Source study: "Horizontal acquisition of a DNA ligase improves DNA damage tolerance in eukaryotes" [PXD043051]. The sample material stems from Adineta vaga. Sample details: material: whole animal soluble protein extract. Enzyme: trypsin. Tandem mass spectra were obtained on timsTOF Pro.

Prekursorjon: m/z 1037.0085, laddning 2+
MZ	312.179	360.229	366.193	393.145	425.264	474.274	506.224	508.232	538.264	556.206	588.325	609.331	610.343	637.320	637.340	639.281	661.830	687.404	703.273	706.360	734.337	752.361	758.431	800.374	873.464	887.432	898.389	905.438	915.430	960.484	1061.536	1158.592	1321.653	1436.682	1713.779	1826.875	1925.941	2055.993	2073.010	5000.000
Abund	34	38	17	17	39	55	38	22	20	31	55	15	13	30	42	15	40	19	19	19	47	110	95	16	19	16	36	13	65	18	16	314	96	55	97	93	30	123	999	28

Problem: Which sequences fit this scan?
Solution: {"FVINYDYPTSDAVYIHR": "99%"}

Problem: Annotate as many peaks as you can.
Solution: 312.179 y2+; 360.229 b3+; 425.264 y3+; 474.274 b4+; 506.224 INYD internal; 556.206 NYDY internal; 588.325 y4+; 637.340 b5+; 687.404 y5+; 752.361 b6+; 758.431 y6+; 800.374 y13++; 873.464 y7+; 887.432 a7+; 898.389 b7-NH3+; 905.438 y15-NH3++; 915.430 b7+; 960.484 y8+; 1061.536 y9+; 1158.592 y10+; 1321.653 y11+; 1436.682 y12+; 1713.779 y14+; 1826.875 y15+; 1925.941 y16+; 2073.010 p+

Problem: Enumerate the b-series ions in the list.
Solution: b3, b4, b5, b6 and b7.

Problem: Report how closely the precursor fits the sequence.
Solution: The calculated m/z equals 1037.0074; accordingly, the error equals +1.0 ppm.